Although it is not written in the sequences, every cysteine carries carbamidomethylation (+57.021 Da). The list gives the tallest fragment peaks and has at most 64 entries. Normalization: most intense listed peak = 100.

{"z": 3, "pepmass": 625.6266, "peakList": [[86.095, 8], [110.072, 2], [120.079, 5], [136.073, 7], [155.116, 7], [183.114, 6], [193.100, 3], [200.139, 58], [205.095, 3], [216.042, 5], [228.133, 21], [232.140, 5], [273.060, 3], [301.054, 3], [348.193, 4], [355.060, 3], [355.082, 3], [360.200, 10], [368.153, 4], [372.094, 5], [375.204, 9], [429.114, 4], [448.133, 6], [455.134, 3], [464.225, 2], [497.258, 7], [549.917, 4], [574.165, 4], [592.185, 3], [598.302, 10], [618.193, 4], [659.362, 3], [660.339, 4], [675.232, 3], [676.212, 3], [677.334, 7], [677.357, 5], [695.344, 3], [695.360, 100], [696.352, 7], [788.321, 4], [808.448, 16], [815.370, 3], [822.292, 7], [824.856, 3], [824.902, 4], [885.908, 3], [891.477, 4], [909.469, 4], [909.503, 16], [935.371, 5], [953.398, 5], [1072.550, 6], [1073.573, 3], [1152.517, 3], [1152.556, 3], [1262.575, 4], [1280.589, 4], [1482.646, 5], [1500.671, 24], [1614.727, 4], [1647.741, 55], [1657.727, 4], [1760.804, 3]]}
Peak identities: 232.140 = y2; 360.200 = y3; 497.258 = y4; 598.302 = y5; 695.360 = y6; 808.448 = y7; 909.503 = y8; 1152.517 = y9; 1280.589 = y10; 1500.671 = y12; 1647.741 = y13; 549.917 = y13 3+; 1760.804 = y14; 228.133 = b2; 375.204 = b3; 677.357 = y6-H2O; 891.477 = y8-H2O; 1262.575 = y10-H2O; 1482.646 = y12-H2O; 815.370 = y13-H2O 2+; 200.139 = a2; 205.095 = internal-FG; 372.094 = internal-QY[+79.9663]; 464.225 = internal-PTHQ; 592.185 = internal-GYQY[+79.9663]; 86.095 = imm. L/I; 110.072 = imm. H; 120.079 = imm. F; 136.073 = imm. Y; 216.042 = imm. Y(ph)
Putative peptide: NIFGYQY[+79.9663]TIPTHQGR (60%) or NIFGY[+79.9663]QYTIPTHQGR (40%)
These differ only in where the modification sits.
Protein: Tryptophanase (tnaA, Q8XB34) | Residues: 89-103 | Protein's organism: Escherichia coli

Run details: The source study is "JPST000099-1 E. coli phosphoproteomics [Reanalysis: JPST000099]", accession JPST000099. In terms of species, the sample is from Escherichia coli. The sample: extract: phosphopeptide enrichment. enzyme=trypsin. The mass spectrometer used for acquisition was TripleTOF 5600.